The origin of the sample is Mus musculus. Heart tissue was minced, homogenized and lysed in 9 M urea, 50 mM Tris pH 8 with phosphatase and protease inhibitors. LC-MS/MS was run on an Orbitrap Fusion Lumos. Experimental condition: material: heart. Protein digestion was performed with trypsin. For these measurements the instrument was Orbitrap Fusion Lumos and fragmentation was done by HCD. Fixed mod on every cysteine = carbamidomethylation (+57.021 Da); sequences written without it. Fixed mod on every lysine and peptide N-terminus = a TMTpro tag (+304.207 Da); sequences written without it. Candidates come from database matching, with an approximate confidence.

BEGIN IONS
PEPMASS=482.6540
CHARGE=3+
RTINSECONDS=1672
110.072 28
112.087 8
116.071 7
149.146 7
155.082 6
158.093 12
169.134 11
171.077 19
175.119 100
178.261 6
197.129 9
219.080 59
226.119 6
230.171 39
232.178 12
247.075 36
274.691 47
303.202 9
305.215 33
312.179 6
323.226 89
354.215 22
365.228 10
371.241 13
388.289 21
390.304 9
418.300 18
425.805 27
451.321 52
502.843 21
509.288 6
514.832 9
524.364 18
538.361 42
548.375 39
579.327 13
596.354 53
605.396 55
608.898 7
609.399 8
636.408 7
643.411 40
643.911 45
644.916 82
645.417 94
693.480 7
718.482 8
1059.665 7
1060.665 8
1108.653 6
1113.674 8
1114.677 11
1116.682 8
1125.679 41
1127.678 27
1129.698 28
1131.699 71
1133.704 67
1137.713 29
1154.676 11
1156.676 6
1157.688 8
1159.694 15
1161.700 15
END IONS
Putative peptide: LKPGAPVR (confident)
Molecular formula: C54[13C]14H118N14[15N]4O15
Calculated mass: 1444.9375 Da
Intensity explained: 24%
Protein: Filamin-C (Flnc, Q8VHX6)
Residues: 263-270
Precursor neutral mass: 1444.940 Da
Fragment annotation: y1 (175.119), y6 (596.354), b5^2 (538.361), tag ion (305.215), b2^2 (425.805), y3-NH3 (354.215), b4^2 (502.843), b1 (418.300), y6-NH3 (579.327), y3 (371.241), y1-NH3 (158.093), y7^2 (514.832), a1 (390.304), imm(R-NH3) (112.087), int(PGA) (226.119)